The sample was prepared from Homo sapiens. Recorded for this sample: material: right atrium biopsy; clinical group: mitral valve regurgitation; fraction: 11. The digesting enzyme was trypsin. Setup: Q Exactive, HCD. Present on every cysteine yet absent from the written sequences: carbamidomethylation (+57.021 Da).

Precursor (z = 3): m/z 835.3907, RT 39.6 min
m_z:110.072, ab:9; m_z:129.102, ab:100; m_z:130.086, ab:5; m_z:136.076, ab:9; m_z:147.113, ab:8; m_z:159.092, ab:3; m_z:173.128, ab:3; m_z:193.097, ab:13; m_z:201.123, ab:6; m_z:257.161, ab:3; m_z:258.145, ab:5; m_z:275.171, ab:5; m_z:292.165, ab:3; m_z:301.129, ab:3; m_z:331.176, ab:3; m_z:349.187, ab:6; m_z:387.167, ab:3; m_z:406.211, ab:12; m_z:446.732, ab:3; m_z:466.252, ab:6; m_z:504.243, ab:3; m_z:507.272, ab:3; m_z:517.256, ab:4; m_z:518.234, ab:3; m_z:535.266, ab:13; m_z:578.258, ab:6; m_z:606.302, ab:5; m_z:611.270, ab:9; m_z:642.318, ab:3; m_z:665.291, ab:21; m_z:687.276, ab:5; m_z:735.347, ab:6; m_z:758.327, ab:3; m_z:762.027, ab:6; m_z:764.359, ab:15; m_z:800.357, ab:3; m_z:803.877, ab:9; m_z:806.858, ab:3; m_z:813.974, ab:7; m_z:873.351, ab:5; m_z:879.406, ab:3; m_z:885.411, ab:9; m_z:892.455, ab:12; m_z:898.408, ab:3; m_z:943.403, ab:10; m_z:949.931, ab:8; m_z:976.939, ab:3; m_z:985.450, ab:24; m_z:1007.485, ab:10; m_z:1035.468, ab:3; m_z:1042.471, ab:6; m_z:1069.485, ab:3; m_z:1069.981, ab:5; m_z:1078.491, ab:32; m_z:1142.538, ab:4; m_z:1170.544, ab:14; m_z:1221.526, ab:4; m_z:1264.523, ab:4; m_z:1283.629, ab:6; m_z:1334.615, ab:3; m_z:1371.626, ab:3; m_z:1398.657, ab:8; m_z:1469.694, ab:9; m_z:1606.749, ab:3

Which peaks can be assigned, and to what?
[(147.113, "y1 +K"), (275.171, "y2 +Q"), (406.211, "y3 +M"), (578.258, "y5 +GD"), (665.291, "y6 +S"), (764.359, "y7 +V"), (892.455, "y8 +K"), (446.732, "y8 2+"), (1007.485, "y9 +D"), (504.243, "y9 2+"), (1170.544, "y10 +Y"), (1283.629, "y11 +I"), (642.318, "y11 2+"), (1398.657, "y12 +D"), (1469.694, "y13 +A"), (1606.749, "y14 +H"), (803.877, "y14 2+"), (885.411, "y15 2+ +Y"), (949.931, "y16 2+ +E"), (985.450, "y17 2+ +A"), (1078.491, "y18 2+ +W"), (1142.538, "y19 2+ +K"), (762.027, "y19 3+"), (349.187, "b3 +GYK"), (535.266, "b4 +W"), (606.302, "b5 +A"), (735.347, "b6 +E"), (898.408, "b7 +Y"), (1035.468, "b8 +H"), (518.234, "b8 2+"), (1221.526, "b10 +AD"), (611.270, "b10 2+"), (1334.615, "b11 +I"), (806.858, "b13 2+ +YD"), (129.102, "y1-H2O"), (130.086, "y1-NH3"), (257.161, "y2-H2O"), (258.145, "y2-NH3"), (976.939, "y17-NH3 2+"), (1069.485, "y18-H2O 2+"), (1069.981, "y18-NH3 2+"), (331.176, "b3-H2O"), (517.256, "b4-H2O"), (193.097, "a2"), (507.272, "a4"), (292.165, "int(YK)"), (301.129, "int(YH)"), (387.167, "int(WAE)"), (110.072, "Imm-H"), (136.076, "Imm-Y"), (159.092, "Imm-W")]

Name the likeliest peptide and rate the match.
{"GYKWAEYHADIYDKVSGDMQK": "high"}
Probable second peptide in the scan: SIVTDLVSQM(+15.99)DPHGR, 2+, precursor 835.91. Ions: b2 201.123, y4 466.252, y8 943.403, y9 1042.471, y12 1371.626